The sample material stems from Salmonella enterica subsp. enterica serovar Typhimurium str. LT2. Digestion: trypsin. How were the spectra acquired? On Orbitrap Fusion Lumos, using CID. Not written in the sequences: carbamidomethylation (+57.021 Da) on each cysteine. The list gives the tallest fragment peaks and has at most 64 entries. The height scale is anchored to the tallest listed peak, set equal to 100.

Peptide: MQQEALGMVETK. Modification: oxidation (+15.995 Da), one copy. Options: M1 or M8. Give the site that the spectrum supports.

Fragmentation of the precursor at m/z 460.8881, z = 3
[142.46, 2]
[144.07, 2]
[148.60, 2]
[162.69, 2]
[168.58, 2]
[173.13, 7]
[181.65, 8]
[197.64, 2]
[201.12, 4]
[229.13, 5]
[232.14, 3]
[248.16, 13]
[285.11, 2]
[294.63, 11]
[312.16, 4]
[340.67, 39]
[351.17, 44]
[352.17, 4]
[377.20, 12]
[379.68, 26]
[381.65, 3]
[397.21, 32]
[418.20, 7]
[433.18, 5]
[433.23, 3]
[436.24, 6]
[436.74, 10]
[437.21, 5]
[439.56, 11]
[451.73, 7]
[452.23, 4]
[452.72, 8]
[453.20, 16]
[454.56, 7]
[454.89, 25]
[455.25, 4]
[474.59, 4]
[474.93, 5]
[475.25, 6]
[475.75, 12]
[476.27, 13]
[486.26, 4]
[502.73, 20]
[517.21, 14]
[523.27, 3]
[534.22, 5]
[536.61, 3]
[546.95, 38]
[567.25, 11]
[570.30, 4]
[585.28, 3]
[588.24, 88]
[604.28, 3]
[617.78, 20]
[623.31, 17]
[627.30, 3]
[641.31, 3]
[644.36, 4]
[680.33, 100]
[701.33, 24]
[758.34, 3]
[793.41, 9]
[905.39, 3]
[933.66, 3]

So it is M8: MQQEALGM[+15.9949]VETK. The observation of y_6²⁺ at 340.67, b_5 at 588.24 and y_6 at 680.33 is consistent with M8 and inconsistent with M1.

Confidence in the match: 0.99
Interpreted peaks: 248.16 is y_2 | 377.20 is y_3 | 476.27 is y_4 | 623.31 is y_5 | 312.16 is y_5²⁺ | 680.33 is y_6 | 340.67 is y_6²⁺ | 793.41 is y_7 | 397.21 is y_7²⁺ | 517.21 is b_4 | 588.24 is b_5 | 701.33 is b_6 | 758.34 is b_7 | 905.39 is b_8 | 439.56 is precursor-CH4SO³⁺ | 454.89 is precursor-H2O³⁺ | 433.18 is int GM[+15.9949]VE